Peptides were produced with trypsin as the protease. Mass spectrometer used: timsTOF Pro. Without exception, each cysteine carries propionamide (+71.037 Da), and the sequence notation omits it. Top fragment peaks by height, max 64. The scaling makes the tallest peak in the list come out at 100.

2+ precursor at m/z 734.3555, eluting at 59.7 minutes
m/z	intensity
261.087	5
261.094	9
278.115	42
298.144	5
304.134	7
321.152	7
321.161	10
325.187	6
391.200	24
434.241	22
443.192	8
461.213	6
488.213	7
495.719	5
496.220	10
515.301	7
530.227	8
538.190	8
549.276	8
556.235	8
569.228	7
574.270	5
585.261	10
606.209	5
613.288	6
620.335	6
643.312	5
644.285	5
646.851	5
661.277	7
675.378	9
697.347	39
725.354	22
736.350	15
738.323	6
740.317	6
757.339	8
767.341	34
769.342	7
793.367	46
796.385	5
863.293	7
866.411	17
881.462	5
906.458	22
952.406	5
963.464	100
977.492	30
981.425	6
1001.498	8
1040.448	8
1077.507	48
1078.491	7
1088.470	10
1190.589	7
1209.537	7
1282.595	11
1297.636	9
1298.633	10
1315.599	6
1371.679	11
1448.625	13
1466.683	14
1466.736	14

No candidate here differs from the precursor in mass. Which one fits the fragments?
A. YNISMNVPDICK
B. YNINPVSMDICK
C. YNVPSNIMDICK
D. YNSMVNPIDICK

Answer B: YNINPVSMDICK.

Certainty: almost certain
Interpreted peaks: y8 (963.464), y9 (1077.507), b2 (278.115), y6 (767.341), b3 (391.200), precursor-18(2+) (725.354), y3 (434.241), y7 (866.411), y2 (321.161), b5-17 (585.261), internal-PVSMD (530.227), y4 (549.276), b4-17 (488.213), y2-17 (304.134), y10 (1190.589), internal-INP (325.187), internal-PVSMDI (643.312), b2-17 (261.087)